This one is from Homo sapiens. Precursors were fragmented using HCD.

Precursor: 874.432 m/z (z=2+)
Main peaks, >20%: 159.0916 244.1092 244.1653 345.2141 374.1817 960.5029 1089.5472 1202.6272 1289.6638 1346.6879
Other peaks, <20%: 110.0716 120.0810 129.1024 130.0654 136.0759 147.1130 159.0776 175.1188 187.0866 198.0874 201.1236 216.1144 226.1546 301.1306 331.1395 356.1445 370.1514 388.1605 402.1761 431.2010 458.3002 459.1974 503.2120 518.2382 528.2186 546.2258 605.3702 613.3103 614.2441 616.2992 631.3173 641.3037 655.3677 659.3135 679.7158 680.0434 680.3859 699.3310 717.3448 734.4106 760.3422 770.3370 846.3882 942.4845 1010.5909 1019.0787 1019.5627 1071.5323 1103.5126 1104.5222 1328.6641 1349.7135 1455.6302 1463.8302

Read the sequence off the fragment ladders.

The precursor at m/z 874.432, charge 2+, has a neutral mass of 1746.849 Da.

In the y series, reading runs from the C-terminus and begins at water plus a proton (19.018):
y1 147.1130: +128.0952 = K
y2 244.1653: +97.0523 = P
y3 345.2141: +101.0488 = T
y4 458.3002: +113.0861 = L/I
y5 605.3702: +147.0700 = F
y6 734.4106: +129.0404 = E
y8 960.5029: +226.0923 = a gap that may be E + P (this step gives no order)
y9 1089.5472: +129.0443 = E
y10 1202.6272: +113.0800 = L/I
y11 1289.6638: +87.0366 = S
y12 1346.6879: +57.0241 = G
Spacing between the final y ion and MH+: 401.17 = an open gap

Starting from a proton (1.007), the b series reads from the N-terminus:
b2 159.0776: +158.0703 = a gap that may be A + S, or G + T (this step gives no order)
b4 402.1761: +243.0985 = a gap that may be D + Q, or E + N, or G + W (this step gives no order)
b5 459.1974: +57.0213 = G
b6 546.2258: +87.0284 = S
b7 659.3135: +113.0877 = L/I

These steps get as far as [158.0703][243.0985]GSLE[226.0923]EFLTPK, leaving the gaps open. Leu and Ile weigh the same, so both are written L.

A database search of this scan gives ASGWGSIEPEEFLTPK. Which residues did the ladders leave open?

158.0703: AS, 158.069 by calculation
243.0985: GW, 243.101 by calculation
226.0923: PE, 226.095 by calculation
The peptide's calculated mass is 1746.846 Da.

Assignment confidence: very strong
Explained peaks:
120.0810 immonium F
129.1024 y1-H2O+
147.1130 y1+
159.0776 b2+
159.0916 immonium W
198.0874 b3-H2O+
201.1236 SI internal
216.1144 GW-CO internal
226.1546 y2-H2O+
244.1092 GW internal
244.1653 y2+
301.1306 GWG internal
331.1395 SGW internal
345.2141 y3+
356.1445 EPE internal
374.1817 a4+
388.1605 SGWG internal
402.1761 b4+
431.2010 a5+
458.3002 y4+
459.1974 b5+
503.2120 PEEF internal
518.2382 a6+
528.2186 b6-H2O+
546.2258 b6+
605.3702 y5+
616.2992 PEEFL internal
631.3173 a7+
641.3037 b7-H2O+
659.3135 b7+
717.3448 PEEFLT internal
734.4106 y6+
770.3370 b8-H2O+
942.4845 y8-H2O+
960.5029 y8+
1071.5323 y9-H2O+
1089.5472 y9+
1202.6272 y10+
1289.6638 y11+
1328.6641 y12-H2O+
1346.6879 y12+